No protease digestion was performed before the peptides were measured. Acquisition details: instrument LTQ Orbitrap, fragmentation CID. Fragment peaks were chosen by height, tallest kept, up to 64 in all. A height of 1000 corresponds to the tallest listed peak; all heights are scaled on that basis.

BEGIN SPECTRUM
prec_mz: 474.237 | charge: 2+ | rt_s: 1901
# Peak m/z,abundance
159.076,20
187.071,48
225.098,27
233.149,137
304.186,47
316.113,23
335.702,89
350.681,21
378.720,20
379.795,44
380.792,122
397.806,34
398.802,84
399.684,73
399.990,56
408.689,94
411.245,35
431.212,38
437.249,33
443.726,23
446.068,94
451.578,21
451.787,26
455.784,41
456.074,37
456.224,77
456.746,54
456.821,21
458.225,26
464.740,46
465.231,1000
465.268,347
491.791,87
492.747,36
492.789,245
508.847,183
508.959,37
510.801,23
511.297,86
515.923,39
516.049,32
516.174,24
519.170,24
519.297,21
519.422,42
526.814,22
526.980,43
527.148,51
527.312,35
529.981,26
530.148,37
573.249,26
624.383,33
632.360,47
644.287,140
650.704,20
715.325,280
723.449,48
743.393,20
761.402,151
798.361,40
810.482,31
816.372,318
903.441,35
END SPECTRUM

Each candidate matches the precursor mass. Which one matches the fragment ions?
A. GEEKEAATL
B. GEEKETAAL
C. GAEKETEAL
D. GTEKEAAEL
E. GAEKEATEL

(A)
The b and y ions that match come to 11 for A, 7 for B, 2 for C, 3 for D and 2 for E.

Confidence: confident
Explained peaks: 233.149 -> y2, 304.186 -> y3, 632.360 -> y6, 761.402 -> y7, 187.071 -> b2, 316.113 -> b3, 573.249 -> b5, 644.287 -> b6, 715.325 -> b7, 816.372 -> b8, 408.689 -> b8²⁺, 743.393 -> y7-H2O, 798.361 -> b8-H2O, 399.684 -> b8-H2O²⁺, 159.076 -> a2, 465.231 -> prec-H2O²⁺, 458.225 -> int(EKEA)